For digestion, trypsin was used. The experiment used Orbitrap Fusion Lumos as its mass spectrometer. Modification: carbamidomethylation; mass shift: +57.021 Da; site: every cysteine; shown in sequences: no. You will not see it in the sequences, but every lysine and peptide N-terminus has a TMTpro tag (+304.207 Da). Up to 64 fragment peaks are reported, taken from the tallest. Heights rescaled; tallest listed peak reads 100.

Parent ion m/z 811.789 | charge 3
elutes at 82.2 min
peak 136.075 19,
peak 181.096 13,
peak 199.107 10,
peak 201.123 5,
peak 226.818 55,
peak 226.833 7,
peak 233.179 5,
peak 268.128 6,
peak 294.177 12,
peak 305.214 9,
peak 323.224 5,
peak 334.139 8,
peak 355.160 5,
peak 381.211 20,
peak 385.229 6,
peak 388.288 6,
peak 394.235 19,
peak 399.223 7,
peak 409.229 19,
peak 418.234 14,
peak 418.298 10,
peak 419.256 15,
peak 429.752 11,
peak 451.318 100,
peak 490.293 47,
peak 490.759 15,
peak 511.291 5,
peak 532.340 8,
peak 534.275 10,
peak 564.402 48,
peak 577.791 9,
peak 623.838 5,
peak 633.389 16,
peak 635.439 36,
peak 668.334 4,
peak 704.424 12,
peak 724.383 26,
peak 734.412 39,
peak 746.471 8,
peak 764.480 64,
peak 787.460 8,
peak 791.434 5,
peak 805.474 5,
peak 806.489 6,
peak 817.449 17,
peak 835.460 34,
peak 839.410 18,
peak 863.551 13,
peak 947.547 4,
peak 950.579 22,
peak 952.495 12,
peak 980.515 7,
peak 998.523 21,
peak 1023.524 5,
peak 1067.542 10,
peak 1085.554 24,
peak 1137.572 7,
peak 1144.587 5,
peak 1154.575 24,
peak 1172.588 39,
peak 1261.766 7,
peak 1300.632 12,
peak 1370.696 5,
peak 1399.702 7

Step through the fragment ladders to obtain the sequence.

Taking the precursor at m/z 811.789 with its charge of 3+, we get a neutral mass of 2432.345 Da.

y fragments, read from the C-terminus, starting with one water and one proton (19.018):
y1 451.318: +432.300 = K(+304.21)
y2 564.402: +113.084 = L/I
y3 635.439: +71.037 = A
y4 764.480: +129.041 = E
y5 863.551: +99.071 = V
y6 950.579: +87.028 = S
y(n) 1261.766: +311.187 = an unassigned stretch
Mass difference, last y ion to MH+: 1171.59 = an unassigned stretch

b series (read from the N-terminus; start 1.007, a proton):
b1 419.256: +418.249 = N with the terminal +304.21
b2 490.293: +71.037 = A
b4 734.412: +244.119 = a mass that would fit F + P, or L/I + M
b5 835.460: +101.048 = T
b6 998.523: +163.063 = Y
b7 1085.554: +87.031 = S
b8 1172.588: +87.034 = S
b10 1370.696: +198.108 = a mass that would fit P + T

Across the two ladders, b 1370.696 to the complement of y 950.579: 113.08 = L/I

Together the steps give NA[gap 244.119]TYSS[gap 198.108]LSVEALK, with each open stretch written as its mass. Mass does not tell L from I, so L stands for either.

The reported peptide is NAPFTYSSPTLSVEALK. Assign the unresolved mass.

The gap of 244.119 is PF, calculated 244.121.
The gap of 198.108 is PT, calculated 198.100.
Peptide mass: 2432.345 Da (calculated).

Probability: 0.99
Annotation:
451.318 y1
764.480 y4
564.402 y2
490.293 b2
1172.588 b8
734.412 b4
635.439 y3
835.460 b5
1154.575 b8-18
1085.554 b7
950.579 y6
998.523 b6
136.075 immonium Y
817.449 b5-18
419.256 b1
863.551 y5
181.096 PT-18 internal
1067.542 b7-18
199.107 PT internal
305.214 intact tag
746.471 y4-18
532.340 y7(2+)
1261.766 y9
399.223 SPTL internal
980.515 b6-18
1370.696 b10
1144.587 a8
201.123 LS internal
791.434 y12-17(2+)